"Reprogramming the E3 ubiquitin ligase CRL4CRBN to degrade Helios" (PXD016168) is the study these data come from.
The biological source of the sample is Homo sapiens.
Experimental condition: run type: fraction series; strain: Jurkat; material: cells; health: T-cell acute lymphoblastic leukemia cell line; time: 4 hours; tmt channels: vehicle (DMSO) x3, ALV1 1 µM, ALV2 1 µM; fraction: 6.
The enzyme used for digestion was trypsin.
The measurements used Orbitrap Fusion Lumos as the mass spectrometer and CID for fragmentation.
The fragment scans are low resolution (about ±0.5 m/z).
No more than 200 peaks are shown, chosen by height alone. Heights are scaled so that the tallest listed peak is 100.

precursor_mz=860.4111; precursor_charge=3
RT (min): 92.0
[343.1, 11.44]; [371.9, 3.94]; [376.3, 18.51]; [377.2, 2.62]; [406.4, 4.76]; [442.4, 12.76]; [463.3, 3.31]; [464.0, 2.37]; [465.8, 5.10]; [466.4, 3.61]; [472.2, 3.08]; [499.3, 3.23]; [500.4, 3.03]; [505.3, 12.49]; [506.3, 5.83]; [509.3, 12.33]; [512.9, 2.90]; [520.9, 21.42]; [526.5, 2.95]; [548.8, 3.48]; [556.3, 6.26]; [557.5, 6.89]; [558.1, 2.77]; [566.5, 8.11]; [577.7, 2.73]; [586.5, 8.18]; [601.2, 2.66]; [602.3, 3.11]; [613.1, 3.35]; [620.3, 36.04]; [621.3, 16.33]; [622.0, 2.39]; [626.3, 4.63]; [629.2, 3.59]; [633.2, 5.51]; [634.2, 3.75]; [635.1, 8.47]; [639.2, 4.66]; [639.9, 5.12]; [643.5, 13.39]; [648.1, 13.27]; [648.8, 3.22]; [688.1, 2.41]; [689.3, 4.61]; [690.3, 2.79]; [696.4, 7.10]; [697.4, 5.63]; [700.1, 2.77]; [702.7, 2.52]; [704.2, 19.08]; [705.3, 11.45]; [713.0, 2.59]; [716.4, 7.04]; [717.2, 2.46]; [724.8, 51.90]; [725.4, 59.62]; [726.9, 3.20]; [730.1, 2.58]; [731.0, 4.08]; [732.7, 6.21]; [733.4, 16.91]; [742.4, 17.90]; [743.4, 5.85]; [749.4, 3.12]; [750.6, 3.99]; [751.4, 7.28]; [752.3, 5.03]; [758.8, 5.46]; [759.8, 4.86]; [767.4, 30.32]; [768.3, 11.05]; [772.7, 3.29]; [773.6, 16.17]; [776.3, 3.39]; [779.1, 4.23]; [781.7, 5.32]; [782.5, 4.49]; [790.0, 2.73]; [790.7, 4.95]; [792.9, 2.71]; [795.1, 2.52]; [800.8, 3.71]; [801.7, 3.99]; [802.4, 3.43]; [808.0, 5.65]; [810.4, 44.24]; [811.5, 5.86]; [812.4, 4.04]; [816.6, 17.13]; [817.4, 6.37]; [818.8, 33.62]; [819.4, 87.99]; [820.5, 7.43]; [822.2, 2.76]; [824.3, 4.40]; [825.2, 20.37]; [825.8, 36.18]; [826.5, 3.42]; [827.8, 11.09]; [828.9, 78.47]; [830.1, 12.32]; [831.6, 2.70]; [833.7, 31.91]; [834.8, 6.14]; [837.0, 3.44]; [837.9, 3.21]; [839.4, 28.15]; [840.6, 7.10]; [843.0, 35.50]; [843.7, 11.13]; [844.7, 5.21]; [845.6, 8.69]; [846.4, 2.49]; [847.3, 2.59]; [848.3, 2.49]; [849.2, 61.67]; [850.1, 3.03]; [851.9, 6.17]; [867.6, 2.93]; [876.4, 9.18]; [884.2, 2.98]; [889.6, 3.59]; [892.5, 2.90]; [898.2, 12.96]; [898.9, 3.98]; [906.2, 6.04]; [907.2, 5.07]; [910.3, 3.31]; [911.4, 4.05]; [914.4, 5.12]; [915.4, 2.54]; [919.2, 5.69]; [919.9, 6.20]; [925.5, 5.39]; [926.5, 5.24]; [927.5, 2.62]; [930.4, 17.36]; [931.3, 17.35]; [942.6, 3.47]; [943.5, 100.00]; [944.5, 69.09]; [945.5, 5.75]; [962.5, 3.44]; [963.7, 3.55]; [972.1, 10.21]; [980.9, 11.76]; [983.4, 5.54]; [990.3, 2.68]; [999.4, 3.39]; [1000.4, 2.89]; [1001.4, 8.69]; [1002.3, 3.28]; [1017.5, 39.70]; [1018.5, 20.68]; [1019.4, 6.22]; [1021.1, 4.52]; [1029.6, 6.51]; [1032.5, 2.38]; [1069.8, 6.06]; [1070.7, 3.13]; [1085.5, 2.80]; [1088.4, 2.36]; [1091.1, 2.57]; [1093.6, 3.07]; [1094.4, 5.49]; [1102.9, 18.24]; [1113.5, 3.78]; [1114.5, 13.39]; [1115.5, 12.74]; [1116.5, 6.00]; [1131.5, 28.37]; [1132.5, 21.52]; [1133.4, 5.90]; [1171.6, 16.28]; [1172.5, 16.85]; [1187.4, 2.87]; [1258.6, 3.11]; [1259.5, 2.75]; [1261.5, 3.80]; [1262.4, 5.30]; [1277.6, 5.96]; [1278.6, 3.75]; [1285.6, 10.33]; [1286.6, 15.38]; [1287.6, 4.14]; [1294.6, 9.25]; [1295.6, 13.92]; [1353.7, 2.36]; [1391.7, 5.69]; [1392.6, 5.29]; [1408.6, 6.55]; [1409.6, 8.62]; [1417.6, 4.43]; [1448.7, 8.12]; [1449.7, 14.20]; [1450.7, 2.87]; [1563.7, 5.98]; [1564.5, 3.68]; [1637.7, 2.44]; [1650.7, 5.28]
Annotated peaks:
343.1 b1+
376.3 y1+
377.2 y1+ iso1
442.4 b2+
499.3 b3+
505.3 y2+
509.3 y6++
520.9 b9++
556.3 b4+
566.5 y7++
586.5 b10++
620.3 y3+
621.3 y3+ iso1
643.5 b11++
724.8 b12++
742.4 b6+
743.4 b6+ iso1
767.4 y4+
768.3 y4+ iso1
816.6 b14-H2O++
818.8 y11++
825.8 b14++
876.4 y12++
925.5 b8-H2O+
930.4 y5+
943.5 b8+
944.5 b8+ iso1
1017.5 y6+
1018.5 y6+ iso1
1102.9 b18++
1114.5 y7-NH3+
1131.5 y7+
1132.5 y7+ iso1
1171.6 b10+
1285.6 b11+
1294.6 y8+
1408.6 y9+
1448.7 b12+
Best match: [TMT6plex]-LVGGGESNPMNYNSYM[Oxidation]DEK[TMT6plex]
Confidence: 99%
Alternatives: none
Mods: a TMT 6/10/11-plex tag on the N-terminus, oxidation on M16 and a TMT 6/10/11-plex tag on K19
Chemical formula: C104[13C]8H173N25[15N]2O38S2
Intensity explained: 38%
Cleavages seen: 17 of 18
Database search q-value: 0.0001
Precursor neutral mass: 2578.211 Da
Stretches of unproven order: G5-E6